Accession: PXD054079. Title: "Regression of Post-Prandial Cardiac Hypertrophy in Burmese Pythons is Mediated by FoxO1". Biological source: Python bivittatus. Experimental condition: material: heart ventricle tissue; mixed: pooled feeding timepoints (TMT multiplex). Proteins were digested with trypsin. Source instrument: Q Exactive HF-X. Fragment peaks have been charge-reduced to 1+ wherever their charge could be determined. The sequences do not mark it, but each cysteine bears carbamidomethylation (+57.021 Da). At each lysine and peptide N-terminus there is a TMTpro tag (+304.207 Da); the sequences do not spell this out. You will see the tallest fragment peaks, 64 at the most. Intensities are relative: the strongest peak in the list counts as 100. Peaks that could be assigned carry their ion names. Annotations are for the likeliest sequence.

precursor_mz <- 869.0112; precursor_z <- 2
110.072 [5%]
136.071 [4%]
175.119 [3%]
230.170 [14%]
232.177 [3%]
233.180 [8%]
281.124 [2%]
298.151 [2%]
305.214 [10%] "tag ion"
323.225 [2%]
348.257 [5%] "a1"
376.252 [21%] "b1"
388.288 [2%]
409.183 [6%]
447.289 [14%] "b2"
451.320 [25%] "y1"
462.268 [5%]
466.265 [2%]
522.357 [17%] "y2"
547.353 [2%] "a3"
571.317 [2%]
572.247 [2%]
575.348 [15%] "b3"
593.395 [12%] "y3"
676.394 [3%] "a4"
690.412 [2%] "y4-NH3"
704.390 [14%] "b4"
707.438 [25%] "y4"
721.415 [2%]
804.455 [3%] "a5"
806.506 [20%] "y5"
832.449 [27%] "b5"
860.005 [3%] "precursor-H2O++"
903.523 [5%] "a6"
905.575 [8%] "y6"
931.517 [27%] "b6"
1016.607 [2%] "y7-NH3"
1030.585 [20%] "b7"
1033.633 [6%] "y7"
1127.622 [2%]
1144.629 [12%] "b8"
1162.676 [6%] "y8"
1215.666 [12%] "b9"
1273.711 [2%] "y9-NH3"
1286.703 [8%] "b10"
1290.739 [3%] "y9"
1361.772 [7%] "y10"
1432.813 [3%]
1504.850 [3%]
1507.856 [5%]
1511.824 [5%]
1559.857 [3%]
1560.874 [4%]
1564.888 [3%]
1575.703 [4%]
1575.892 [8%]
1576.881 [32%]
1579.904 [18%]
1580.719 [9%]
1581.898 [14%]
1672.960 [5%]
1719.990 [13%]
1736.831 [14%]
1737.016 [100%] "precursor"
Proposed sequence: AAQEQVVNAAK (0.99)
Chemical formula: C63[13C]14H131N17[15N]4O23
Theoretical neutral mass: 1736.0078 Da
Precursor error: +0.0 ppm
Matched intensity: 68%
Bond coverage: 10 of 10
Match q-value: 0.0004
Protein: DnaJ homolog subfamily C member 2 (DNAJC2, A0A9F2PMY2)
Location: 607-617
Species: Python bivittatus